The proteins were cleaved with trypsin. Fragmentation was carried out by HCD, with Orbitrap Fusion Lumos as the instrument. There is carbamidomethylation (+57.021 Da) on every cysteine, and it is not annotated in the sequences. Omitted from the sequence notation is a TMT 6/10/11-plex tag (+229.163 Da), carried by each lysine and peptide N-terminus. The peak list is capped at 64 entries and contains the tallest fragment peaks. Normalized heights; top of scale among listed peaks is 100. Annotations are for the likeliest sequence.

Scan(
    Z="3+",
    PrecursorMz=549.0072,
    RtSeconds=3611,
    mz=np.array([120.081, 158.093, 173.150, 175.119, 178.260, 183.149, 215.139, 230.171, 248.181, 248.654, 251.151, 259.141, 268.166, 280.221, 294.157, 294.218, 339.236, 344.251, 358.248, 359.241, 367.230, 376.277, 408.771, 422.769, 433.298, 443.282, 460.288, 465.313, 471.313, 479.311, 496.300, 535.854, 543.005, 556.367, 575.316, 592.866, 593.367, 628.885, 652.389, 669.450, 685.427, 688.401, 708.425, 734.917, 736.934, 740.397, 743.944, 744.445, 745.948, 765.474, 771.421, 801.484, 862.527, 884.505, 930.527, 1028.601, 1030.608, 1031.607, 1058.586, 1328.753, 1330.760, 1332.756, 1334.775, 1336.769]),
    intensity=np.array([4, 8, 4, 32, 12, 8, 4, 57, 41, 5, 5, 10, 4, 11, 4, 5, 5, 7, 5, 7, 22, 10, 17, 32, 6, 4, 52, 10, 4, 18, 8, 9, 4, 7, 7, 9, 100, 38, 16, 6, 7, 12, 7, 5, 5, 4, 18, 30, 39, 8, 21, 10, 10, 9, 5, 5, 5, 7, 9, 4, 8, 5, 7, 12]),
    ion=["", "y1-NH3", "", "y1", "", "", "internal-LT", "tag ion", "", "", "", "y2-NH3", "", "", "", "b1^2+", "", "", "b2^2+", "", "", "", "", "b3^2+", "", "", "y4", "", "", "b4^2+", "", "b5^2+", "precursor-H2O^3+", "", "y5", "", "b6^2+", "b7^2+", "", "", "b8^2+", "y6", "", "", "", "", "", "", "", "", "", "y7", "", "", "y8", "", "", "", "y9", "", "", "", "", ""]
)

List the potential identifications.
1. KQELLDALTR | 99%

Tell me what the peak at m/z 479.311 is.
m/z 479.311, ion b4^2+, the first 4 residues (KQEL), charge 2+.

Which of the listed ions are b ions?
b1, b2, b3, b4, b5, b6, b7 and b8.

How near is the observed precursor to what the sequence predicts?
Calculated m/z: 549.0065; error: +1.3 ppm.